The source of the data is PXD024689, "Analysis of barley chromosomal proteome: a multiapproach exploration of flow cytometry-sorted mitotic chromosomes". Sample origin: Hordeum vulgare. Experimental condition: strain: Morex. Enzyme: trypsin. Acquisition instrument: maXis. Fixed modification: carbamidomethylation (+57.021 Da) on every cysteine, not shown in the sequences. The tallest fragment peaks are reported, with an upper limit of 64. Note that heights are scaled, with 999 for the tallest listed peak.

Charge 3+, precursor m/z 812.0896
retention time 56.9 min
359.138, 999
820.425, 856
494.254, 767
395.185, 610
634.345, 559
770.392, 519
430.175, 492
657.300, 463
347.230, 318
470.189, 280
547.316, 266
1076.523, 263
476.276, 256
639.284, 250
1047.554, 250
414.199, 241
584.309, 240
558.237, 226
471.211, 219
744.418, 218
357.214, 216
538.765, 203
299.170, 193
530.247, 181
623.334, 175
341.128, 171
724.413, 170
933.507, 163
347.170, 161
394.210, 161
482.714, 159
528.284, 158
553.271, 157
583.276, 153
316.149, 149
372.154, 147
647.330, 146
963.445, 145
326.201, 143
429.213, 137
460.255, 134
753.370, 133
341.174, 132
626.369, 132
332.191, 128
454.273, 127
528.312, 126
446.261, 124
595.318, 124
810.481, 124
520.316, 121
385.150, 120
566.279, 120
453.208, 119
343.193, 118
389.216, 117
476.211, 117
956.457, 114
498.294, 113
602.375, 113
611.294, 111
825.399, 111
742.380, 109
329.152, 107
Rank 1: GWDAQVLGEAPYKFQNALEAVK
Conf.: high
Mods: none | Elemental formula: C112H168N28O33 | Monoisotopic mass: 2433.2329 Da | Error: +5.8 ppm | Cleavages seen: 8 of 21 | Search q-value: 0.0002 | Taxon: Hordeum vulgare | Observed mass: 2433.247 Da | Order not shown by the fragments: G1-D3, G8-E9, A10-Q15, N16-L18, E19-K22
Peak labels: [(359.138, "b3+"), (770.392, "b7+"), (430.175, "b4+"), (657.300, "b6+"), (639.284, "b6-H2O+"), (414.199, "internal DAQV"), (558.237, "b5+"), (744.418, "y7+"), (341.128, "b3-H2O+"), (753.370, "b7-NH3+"), (446.261, "y4+"), (956.457, "b9+")]